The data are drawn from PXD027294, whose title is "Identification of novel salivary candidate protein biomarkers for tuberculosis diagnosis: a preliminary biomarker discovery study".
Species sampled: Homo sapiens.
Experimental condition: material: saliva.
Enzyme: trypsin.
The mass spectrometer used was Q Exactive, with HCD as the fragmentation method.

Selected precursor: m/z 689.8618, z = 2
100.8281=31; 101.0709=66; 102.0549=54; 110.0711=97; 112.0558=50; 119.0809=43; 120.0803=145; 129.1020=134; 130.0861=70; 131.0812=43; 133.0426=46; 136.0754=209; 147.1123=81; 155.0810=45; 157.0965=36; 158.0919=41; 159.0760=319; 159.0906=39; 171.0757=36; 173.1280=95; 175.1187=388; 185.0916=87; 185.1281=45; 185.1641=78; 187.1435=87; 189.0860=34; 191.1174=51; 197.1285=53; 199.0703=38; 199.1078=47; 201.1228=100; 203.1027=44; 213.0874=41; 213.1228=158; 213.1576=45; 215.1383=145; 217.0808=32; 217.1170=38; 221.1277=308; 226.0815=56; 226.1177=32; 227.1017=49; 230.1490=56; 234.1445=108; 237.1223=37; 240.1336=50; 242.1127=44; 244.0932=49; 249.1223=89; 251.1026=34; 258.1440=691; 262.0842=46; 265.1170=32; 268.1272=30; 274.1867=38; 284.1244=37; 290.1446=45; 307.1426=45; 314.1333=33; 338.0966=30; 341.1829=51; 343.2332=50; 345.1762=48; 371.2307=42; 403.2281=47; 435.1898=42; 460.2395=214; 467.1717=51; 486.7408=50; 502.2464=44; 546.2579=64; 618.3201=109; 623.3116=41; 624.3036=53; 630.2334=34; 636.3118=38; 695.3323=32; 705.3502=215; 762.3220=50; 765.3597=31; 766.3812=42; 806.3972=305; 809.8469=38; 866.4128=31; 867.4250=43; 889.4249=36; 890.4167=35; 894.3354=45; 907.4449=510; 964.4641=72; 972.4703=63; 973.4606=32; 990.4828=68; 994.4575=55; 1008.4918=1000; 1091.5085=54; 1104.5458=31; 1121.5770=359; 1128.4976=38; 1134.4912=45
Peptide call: TGVITTTSSQLDR, probability 99%
PTMs: none; Precursor error: -0.7 ppm; Explained intensity: 56%; Backbone bonds with an ion: 10 of 12; Protein: Desmocollin-2 (DSC2, Q02487); Position in protein: 301-313; Organism: Homo sapiens; Precursor neutral mass: 1377.709 Da; Peptide ends: one end was not made by the enzyme
Labelled peaks: immonium Q = 101.0709 | int GV-28 = 129.1020 | a2 = 131.0812 | int GV = 157.0965 | y1-17 = 158.0919 | b2 = 159.0760 | int TS-18 = 171.0757 | y1 = 175.1187 | int TT-18 = 185.0916 | int VI-28 = 185.1641 | int IT-28 = 187.1435 | int TS = 189.0860 | int IT-18 = 197.1285 | int TT = 203.1027 | int VI = 213.1576 | int IT = 215.1383 | a3 = 230.1490 | b3-18 = 240.1336 | b3 = 258.1440 | y2 = 290.1446 | a4 = 343.2332 | b4 = 371.2307 | y3 = 403.2281 | y5 = 618.3201 | y6 = 705.3502 | y7 = 806.3972 | y8-17 = 890.4167 | y8 = 907.4449 | y9-18 = 990.4828 | y9 = 1008.4918 | y10-17 = 1104.5458 | y10 = 1121.5770